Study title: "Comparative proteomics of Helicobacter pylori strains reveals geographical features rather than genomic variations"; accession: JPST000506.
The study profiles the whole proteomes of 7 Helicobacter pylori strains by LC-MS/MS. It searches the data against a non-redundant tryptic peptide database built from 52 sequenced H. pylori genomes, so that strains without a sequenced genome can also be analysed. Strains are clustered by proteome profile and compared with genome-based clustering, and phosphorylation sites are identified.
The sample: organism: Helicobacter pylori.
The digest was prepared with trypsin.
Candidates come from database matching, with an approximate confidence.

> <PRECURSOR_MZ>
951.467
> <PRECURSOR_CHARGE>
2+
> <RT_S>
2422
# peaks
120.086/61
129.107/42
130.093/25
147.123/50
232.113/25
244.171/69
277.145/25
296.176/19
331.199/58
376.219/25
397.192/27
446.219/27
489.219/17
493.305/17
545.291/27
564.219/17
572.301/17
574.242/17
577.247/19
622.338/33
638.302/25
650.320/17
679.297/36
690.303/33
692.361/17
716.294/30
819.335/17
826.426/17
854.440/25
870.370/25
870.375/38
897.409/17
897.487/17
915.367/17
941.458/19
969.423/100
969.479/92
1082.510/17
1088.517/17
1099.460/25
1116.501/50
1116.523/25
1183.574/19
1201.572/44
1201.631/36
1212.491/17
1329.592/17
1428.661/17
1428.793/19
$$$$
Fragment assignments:
- 244.171: y2
- 331.199: y3
- 446.219: y4
- 545.291: y5
- 650.320: b5
- 854.440: b7
- 969.479: b8
- 1116.523: b9
- 376.219: b3-NH3
- 1099.460: b9-NH3
- 622.338: a5
- 826.426: a7
- 941.458: a8
- 1088.517: a9
Best match: VHRQEGFDFIQVDSPK, probability 0.99
PTMs: none
Chemical formula: C85H128N24O26
Backbone bonds with an ion: 8 of 15
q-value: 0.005
Source protein: Glycine--tRNA ligase beta subunit (glyS, P56454)
Protein positions: 195-210
Species: Helicobacter pylori
Measured neutral mass: 1900.919 Da
Residues the ladder does not order: V1-E5, G6-F7, I10-Q11, P15-K16